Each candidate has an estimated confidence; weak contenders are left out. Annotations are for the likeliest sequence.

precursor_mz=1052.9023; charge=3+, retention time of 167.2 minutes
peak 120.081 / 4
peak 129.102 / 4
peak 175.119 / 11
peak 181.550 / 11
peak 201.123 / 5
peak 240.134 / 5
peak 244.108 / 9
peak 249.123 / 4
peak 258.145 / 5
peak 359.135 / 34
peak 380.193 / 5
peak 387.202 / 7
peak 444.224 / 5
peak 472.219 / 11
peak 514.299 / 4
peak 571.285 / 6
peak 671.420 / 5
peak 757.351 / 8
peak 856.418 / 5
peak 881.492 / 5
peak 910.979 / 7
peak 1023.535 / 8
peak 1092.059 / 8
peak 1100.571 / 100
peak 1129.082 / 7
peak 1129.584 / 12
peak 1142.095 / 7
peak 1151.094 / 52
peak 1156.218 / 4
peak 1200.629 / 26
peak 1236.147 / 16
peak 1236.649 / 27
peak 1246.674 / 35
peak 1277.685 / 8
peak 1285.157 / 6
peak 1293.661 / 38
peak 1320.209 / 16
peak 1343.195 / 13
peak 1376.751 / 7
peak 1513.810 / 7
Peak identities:
175.119  y1
671.420  y6
514.299  y9++
1277.685  y11
1376.751  y12
1513.810  y13
1246.674  y21++
1320.209  y22++
258.145  b3
240.134  b3-H2O
387.202  b4-H2O
129.102  a2
120.081  F immonium
Proposed peptide: GVTFLFPIQAK(prop)TFHHVYSGK(prop)DLIAQAR - long shot
Observed mass: 3155.685 Da

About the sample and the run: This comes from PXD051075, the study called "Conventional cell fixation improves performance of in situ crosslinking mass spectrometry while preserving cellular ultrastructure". Organisms in this study: Escherichia coli and Homo sapiens. Recorded for this sample: strain: A549; material: cells; treatment: 4% formaldehyde fixation; dose: 1 mM labeling reagent; time: 30 min labeling; medium: Ham's F-12K with 10% FBS. Digest: trypsin. MS2 spectra: HCD, acquired on Orbitrap Eclipse.